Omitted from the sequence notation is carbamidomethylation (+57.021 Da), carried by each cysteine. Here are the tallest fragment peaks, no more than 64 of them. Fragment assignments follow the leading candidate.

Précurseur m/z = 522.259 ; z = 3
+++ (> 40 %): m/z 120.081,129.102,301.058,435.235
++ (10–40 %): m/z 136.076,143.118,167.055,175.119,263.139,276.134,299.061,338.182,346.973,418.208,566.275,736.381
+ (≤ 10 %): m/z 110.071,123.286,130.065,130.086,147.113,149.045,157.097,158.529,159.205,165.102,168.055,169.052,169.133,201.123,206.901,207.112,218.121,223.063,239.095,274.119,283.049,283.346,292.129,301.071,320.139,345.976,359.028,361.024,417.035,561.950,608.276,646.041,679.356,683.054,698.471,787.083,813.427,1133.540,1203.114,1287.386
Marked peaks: 120.08 (F immonium), 129.10 (a2), 136.08 (Y immonium), 157.10 (b2), 175.12 (y1), 218.12 (y3^2+), 276.13 (int(FQ)), 292.13 (int(QY)), 338.18 (y2), 418.21 (y3-NH3), 435.24 (y3), 566.28 (y4), 679.36 (y5), 736.38 (y6), 1133.54 (y9)
Suggested sequence: GVFQYSFGLMPYR
Confidence: 99%
Modified residues: none; Intensity explained: 56%; Backbone bonds with an ion: 8 of 12; From protein: Acyltransferase (mogat3a, A0A8P4KJZ7); Location: 266-278; Taxon: Dicentrarchus labrax; Observed mass: 1563.755 Da; Residues whose order the peaks leave open: G1-V2, F3-Q4, Y5-F7

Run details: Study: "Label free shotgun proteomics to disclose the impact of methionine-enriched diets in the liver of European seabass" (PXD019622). The analysed material came from Dicentrarchus labrax. Experimental condition: material: liver; time: 85 days of feeding. Digestion: trypsin. Which instrument? Q Exactive.